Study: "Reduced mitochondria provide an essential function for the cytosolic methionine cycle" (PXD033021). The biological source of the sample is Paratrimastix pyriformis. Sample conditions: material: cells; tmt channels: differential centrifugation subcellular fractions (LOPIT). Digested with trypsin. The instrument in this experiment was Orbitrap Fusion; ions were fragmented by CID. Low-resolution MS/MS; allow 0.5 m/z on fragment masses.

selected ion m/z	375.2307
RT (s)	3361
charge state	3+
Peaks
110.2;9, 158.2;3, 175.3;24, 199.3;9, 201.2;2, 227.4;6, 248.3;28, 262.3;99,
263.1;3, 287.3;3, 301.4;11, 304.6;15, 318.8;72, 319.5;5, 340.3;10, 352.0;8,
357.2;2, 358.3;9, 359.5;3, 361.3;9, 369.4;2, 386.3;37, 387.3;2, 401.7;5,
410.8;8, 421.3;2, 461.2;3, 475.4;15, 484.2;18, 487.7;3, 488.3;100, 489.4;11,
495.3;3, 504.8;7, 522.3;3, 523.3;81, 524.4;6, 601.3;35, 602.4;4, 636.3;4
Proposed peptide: (tmt)-GVHLLAER
Match confidence: 99%
Molecular formula: C47[13C]4H87N14[15N]O13
Error: -0.9 ppm
Bonds covered: 5 of 7
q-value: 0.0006
Observed mass: 1122.670 Da
Order taken from the database: L5-E7
Explained peaks: 175.3 y1 | 488.3 y4 | 601.3 y5 | 301.4 y5++ | 287.3 b1 | 386.3 b2 | 523.3 b3 | 262.3 b3++ | 636.3 b4 | 318.8 b4++ | 475.4 b7++ | 158.2 y1-NH3 | 358.3 a2 | 495.3 a3 | 110.2 Imm-H | 387.3 b2 M+1 | 489.4 y4 M+1 | 524.4 b3 M+1 | 602.4 y5 M+1